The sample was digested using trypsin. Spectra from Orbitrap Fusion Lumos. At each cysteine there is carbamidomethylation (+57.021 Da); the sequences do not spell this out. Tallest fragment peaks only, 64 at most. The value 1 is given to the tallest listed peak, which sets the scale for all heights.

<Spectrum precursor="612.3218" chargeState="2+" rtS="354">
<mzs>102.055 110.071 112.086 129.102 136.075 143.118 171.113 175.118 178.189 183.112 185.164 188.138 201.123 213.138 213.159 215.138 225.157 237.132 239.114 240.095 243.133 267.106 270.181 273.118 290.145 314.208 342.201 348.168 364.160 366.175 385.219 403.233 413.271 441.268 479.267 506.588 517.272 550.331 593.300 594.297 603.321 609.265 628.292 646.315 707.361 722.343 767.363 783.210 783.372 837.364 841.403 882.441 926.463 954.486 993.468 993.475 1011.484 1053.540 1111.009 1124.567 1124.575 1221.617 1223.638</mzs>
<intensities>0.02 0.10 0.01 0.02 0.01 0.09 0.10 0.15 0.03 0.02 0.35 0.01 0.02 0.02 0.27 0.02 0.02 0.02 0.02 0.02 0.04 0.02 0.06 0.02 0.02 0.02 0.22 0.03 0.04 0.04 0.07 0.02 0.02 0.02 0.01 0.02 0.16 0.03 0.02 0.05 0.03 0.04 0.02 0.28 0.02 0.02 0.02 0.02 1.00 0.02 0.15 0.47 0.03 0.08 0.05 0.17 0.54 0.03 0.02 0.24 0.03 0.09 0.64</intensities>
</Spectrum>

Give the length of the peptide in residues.
Peptide length = 10 residues.

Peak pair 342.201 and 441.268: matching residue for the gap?
It works out to 99.067, which fits valine (V) (residue mass 99.068).

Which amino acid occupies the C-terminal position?
Arginine, R.

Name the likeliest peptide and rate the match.
#1 VLEVHENLDR - firm, 99%

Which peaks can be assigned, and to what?
102.055 -> E immonium, 110.071 -> H immonium, 112.086 -> R-17 immonium, 175.118 -> y1, 185.164 -> a2, 213.159 -> b2, 215.138 -> LE-28 internal, 237.132 -> VH internal, 239.114 -> HE-28 internal, 243.133 -> LE internal, 267.106 -> HE internal, 273.118 -> y2-17, 290.145 -> y2, 314.208 -> a3, 342.201 -> b3, 348.168 -> EVH-18 internal, 366.175 -> EVH internal, 385.219 -> y3-18, 403.233 -> y3, 441.268 -> b4, 517.272 -> y4, 603.321 -> precursor-18^2, 646.315 -> y5, 783.372 -> y6, 882.441 -> y7, 993.475 -> y8-18, 1011.484 -> y8, 1124.567 -> y9, 1223.638 -> precursor

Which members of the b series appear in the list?
b2, b3 and b4.

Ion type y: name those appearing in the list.
y1, y2, y3, y4, y5, y6, y7, y8 and y9.